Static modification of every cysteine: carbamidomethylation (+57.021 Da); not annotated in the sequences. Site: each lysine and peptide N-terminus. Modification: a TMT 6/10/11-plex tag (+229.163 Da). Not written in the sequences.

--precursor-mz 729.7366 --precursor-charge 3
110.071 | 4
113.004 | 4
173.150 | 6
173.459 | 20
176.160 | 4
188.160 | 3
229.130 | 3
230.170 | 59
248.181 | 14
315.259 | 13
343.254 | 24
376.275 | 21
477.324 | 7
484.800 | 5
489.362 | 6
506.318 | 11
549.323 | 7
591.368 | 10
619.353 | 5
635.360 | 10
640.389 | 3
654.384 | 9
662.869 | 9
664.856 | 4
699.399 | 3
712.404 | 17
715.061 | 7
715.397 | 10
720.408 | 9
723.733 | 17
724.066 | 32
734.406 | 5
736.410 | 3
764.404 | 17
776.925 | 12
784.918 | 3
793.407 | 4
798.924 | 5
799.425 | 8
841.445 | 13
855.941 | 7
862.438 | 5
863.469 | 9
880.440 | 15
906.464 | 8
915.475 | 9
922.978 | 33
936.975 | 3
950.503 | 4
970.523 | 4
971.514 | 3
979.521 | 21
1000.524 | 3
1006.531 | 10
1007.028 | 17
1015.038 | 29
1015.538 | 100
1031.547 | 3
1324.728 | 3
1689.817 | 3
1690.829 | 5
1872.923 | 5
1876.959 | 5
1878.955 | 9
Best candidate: LYEEVSKCENTK
Conf.: 99%
Competing matches: none
Modified residues: only the fixed ones; Elemental formula: C87[13C]12H162N19[15N]3O30S; Monoisotopic mass: 2186.1862 Da; Mass error: +0.8 ppm; Bonds covered: 11 of 11; Source protein: Dynein axonemal heavy chain 17 (DNAH17, Q9UFH2); Observed mass: 2186.188 Da; Residues the ladder does not order: none
Fragment annotation: 376.275 = y1, 477.324 = y2, 591.368 = y3, 720.408 = y4, 880.440 = y5, 619.353 = y6++, 1324.728 = y7, 662.869 = y7++, 712.404 = y8++, 776.925 = y9++, 841.445 = y10++, 922.978 = y11++, 343.254 = b1, 506.318 = b2, 635.360 = b3, 764.404 = b4, 863.469 = b5, 950.503 = b6, 654.384 = b7++, 734.406 = b8++, 798.924 = b9++, 855.941 = b10++, 906.464 = b11++, 315.259 = a1, 736.410 = a4, 723.733 = precursor-H2O+++, 724.066 = precursor-NH3+++, 230.170 = tag ion, 799.425 = b9++ 13C

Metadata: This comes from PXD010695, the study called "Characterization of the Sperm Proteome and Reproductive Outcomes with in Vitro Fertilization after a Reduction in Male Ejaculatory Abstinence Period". This one is from Homo sapiens. Sample conditions: material: sperm from semen; clinical group: normal. The proteins had been digested by trypsin. Acquisition details: instrument Orbitrap Fusion, fragmentation HCD.